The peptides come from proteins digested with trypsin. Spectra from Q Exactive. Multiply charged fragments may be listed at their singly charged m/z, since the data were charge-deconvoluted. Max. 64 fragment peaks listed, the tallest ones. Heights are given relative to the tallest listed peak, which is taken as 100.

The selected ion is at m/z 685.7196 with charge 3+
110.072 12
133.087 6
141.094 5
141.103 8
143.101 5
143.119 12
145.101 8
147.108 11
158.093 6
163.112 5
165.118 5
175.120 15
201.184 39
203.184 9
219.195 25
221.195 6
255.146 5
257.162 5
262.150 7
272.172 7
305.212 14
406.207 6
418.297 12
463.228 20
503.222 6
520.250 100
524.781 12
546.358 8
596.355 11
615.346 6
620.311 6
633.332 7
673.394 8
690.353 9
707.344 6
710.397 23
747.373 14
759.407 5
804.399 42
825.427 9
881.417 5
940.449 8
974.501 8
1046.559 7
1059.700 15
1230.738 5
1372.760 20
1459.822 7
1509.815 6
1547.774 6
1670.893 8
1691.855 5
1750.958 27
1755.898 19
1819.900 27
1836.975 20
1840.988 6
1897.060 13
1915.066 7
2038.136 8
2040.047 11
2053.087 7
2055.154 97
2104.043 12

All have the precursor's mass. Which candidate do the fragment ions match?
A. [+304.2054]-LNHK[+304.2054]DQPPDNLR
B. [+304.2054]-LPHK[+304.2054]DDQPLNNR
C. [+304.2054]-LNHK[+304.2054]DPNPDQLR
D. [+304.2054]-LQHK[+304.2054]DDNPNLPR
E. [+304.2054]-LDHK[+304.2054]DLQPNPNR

Option D. Matched b and y fragment ions: 2 for A, 2 for B, 2 for C, 14 for D and 2 for E.

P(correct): 0.99
Matched peaks:
H immonium	110.07
y1-NH3	158.09
y1	175.12
y2-NH3	255.15
y2	272.17
whole tag	305.21
b1	418.30
b2	546.36
y5	596.36
b6 2+	673.39
y6	710.40
y7	825.43
y8	940.45
b5	1230.74
y9	1372.76
b7	1459.82
y10	1509.82
b9	1670.89
p	2055.15